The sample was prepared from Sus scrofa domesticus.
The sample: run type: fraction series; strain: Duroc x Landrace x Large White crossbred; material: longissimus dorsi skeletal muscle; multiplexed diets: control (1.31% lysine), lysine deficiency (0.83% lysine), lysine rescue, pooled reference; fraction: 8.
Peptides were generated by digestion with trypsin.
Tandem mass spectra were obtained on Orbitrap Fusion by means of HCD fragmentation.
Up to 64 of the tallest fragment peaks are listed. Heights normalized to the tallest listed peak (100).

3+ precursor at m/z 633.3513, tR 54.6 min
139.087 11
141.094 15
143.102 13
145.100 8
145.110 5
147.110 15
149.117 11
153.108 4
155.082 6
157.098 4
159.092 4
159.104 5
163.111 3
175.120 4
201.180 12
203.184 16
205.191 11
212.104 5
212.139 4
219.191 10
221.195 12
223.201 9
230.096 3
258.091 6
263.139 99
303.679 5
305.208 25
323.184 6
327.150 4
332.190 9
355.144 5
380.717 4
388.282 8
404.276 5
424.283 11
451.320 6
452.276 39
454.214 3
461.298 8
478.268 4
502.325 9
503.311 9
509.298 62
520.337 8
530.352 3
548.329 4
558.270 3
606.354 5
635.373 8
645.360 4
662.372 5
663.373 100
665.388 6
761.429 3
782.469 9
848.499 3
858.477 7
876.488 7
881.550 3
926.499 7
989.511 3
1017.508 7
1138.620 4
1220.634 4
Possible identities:
  [+304.2054]-FGPGPPC[+57.0215]VSK[+304.2054]PF - secure
Modified residues: an iTRAQ 8-plex tag on the N-terminus, carbamidomethylation on C7 and an iTRAQ 8-plex tag on K10 | Formula: C75[13C]14H136N20[15N]2O21S | Monoisotopic mass: 1897.0381 Da | Mass error: -3.2 ppm | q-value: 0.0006 | Measured neutral mass: 1897.032 Da | Residues the ladder does not order: P6-C7, S9-K10, P11-F12
Interpreted peaks: internal GP (155.082), internal GPG (212.104), internal PC[+57.0215]-CO (230.096), internal PC[+57.0215] (258.091), y2 (263.139), internal PPC[+57.0215] (355.144), a1 (424.283), b1 (452.276), internal PPC[+57.0215]V (454.214), internal SK[+304.2054]-H2O (502.325), b2 (509.298), internal SK[+304.2054] (520.337), b3 (606.354), b4-H2O (645.360), b4 (663.373), y4 (782.469), b11-NH3++ (858.477), internal PC[+57.0215]VSK[+304.2054] (876.488), y5 (881.550), a7 (989.511), b7 (1017.508), y7 (1138.620)